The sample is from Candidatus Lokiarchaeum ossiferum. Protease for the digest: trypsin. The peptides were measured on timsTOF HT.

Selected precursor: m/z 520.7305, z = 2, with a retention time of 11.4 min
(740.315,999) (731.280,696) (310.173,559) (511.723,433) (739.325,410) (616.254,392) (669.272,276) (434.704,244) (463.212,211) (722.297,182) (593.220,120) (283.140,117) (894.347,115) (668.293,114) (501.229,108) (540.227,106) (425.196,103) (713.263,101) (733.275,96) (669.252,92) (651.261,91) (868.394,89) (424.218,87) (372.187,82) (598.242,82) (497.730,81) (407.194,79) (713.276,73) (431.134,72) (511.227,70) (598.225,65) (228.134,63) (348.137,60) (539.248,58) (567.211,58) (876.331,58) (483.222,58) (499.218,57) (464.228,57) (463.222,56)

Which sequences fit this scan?
* N[Deamidated]GKAEDN[Deamidated]YK | 0.99

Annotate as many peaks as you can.
283.140,b3-H2O
310.173,y2
372.187,b4
425.196,y3
434.704,y7 2+
463.212,y8 2+
483.222,b5-H2O
501.229,b5
511.723,p-H2O 2+
540.227,y4
598.242,b6-H2O
616.254,b6
651.261,y5-H2O
669.272,y5
713.276,b7-H2O
722.297,y6-H2O
731.280,b7
740.315,y6
868.394,y7
876.331,b8-H2O
894.347,b8

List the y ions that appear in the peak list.
y2, y3, y4, y5, y6, y7 and y8.

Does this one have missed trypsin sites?
The count is 1, after K3.